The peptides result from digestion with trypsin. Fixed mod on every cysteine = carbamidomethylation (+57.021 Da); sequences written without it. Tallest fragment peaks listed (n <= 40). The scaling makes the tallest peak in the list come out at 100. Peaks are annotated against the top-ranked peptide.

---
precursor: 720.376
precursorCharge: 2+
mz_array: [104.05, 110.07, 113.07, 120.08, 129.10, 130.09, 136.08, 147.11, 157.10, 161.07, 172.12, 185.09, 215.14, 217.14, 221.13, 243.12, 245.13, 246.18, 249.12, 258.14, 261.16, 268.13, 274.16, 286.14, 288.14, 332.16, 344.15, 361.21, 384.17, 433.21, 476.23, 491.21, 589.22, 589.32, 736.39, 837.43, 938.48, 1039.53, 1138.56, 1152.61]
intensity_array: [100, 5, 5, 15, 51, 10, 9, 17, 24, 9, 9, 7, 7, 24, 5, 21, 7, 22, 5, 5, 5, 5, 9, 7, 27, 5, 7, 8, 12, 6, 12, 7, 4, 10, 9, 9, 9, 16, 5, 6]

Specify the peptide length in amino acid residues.
13 residues in total.

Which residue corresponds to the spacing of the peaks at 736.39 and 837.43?
Gap: 101.04 | Match: threonine (T) | Residue mass: 101.05

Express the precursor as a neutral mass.
1438.737 Da, calculated as (m/z − 1.00728) × 2.

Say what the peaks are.
147.11: y1
246.18: y2
361.21: y3
476.23: y4
589.32: y5
736.39: y6
837.43: y7
938.48: y8
1039.53: y9
1152.61: y10
157.10: b2
288.14: b3
130.09: y1-NH3
129.10: a2
215.14: int(LT)
217.14: int(ML-CO)
221.13: int(TF-CO)
245.13: int(ML)
249.12: int(TF)
261.16: int(FL)
344.15: int(LDD)
491.21: int(FLDD)
104.05: immonium M
120.08: immonium F

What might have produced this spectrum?
GVMLTTTFLDDVK
ID confidence: very high, 99%
Lower-ranked matches: none in contention

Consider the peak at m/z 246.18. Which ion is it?
m/z 246.18 is labelled y2, which refers to the last 2 residues (VK), charge 1+.